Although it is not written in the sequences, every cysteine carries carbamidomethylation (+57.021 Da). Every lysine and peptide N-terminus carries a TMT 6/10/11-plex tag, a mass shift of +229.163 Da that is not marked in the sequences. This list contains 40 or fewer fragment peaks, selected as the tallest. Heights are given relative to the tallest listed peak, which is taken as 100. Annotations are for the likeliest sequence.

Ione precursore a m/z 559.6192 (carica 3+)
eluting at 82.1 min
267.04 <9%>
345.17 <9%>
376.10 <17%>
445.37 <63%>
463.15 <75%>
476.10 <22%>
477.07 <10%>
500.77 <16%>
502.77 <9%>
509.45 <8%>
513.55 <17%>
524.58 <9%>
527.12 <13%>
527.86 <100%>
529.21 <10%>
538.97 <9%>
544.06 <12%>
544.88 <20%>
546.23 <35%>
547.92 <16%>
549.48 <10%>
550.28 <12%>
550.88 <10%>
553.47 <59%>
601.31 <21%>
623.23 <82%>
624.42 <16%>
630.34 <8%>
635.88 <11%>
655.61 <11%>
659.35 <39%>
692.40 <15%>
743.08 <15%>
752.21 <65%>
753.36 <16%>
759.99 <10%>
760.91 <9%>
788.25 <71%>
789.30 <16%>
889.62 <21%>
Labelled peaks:
mz,ion
476.10,y4+
623.23,y5+ +F
752.21,y6+ +E
445.37,y7++ +H
509.45,y8++ +Q(deam)
345.17,b1+ +D
546.23,b3+ +NS
659.35,b4+ +I
788.25,b5+ +Q(deam)
463.15,b6++ +H
527.86,b7++ +E
529.21,b3-NH3+
635.88,b9-H2O++
692.40,b10-H2O++
553.47,precursor-H2O+++
624.42,y5+ 13C
753.36,y6+ 13C
789.30,b5+ 13C
Call: DNSIQ(deam)HEFSLTR 98%
PTMs: deamidation on Q5 | Elemental formula: C69[13C]4H114N19[15N]O25 | Monoisotopic mass: 1675.8369 Da | Error: -0.6 ppm | Explained intensity: 71% | Bond coverage: 7 of 11 | Organism: Mus musculus | Order taken from the database: N2-S3, S9-R12

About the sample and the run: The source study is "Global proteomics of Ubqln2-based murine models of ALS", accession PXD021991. Species in the dataset: Homo sapiens and Mus musculus. Urea lysis, reduction/alkylation, methanol-chloroform precipitation, LysC/trypsin digestion, TMT10-plex labelling, basic-pH reversed-phase fractionation (12 fractions), nanoLC C18 with SPS-MS3 on an Orbitrap Fusion. Protein digestion was performed with trypsin. The fragments were produced by CID. MS2 resolution: low (0.5 m/z tolerance).